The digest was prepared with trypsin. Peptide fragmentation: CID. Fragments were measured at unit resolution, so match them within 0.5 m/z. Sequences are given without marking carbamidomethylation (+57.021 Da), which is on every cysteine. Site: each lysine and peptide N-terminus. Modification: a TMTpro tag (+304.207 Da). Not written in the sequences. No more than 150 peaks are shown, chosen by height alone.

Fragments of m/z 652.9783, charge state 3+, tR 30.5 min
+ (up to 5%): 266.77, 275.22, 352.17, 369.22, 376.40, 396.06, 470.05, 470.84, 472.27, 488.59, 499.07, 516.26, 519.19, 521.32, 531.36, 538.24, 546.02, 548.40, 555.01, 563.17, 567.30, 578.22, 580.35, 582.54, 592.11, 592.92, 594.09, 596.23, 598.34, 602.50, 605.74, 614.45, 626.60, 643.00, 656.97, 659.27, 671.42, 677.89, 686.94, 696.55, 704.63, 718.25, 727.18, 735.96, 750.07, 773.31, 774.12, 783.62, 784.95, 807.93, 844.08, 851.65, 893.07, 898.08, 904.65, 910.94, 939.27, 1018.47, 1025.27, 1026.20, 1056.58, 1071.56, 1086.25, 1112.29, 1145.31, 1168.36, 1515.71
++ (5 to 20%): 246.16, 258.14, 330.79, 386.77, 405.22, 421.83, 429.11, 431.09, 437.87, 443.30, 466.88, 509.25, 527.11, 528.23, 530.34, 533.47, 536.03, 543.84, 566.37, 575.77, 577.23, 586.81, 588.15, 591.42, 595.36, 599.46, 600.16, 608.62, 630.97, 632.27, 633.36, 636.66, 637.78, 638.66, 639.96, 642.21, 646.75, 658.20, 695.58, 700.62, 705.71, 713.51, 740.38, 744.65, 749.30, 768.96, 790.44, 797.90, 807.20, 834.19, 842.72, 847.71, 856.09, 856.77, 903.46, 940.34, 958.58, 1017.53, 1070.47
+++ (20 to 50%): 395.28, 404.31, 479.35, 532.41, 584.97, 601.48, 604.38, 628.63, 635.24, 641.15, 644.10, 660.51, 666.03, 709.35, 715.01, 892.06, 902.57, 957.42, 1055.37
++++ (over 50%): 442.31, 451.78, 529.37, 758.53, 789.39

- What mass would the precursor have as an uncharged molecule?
  1955.913 Da. Working: subtract the proton mass 1.00728 from the m/z, then multiply by 3.

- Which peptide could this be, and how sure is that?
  {"VQQEIDS[Phospho]DESPVAR": 0.99}

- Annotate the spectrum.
  246.16 = y2; 330.79 = b3++; 395.28 = b4++; 404.31 = b1; 405.22 = b1 isotope; 442.31 = y4; 443.30 = y4 isotope; 451.78 = b5++; 470.84 = y8++; 479.35 = y9-H3PO4++; 528.23 = y9++; 529.37 = y5; 530.34 = y5 isotope; 532.41 = b2; 533.47 = b2 isotope; 536.03 = y10-H3PO4++; 543.84 = b7-H3PO4++; 575.77 = y10-H2O++; 584.97 = y10++; 601.48 = b8-H3PO4++; 660.51 = b3; 666.03 = b9-H3PO4++; 709.35 = b10-H3PO4++; 715.01 = b9++; 758.53 = b10++; 789.39 = b4; 790.44 = b4 isotope; 856.77 = b12++; 892.06 = b13++; 902.57 = b5; 903.46 = b5 isotope; 940.34 = y8; 957.42 = y9-H3PO4; 958.58 = y9-H3PO4 isotope; 1017.53 = b6; 1018.47 = b6 isotope; 1055.37 = y9; 1515.71 = b10

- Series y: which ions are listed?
  y2, y4, y5, y8, y9 and y10.

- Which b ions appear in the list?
  b1, b2, b3, b4, b5, b6, b9, b10, b12 and b13.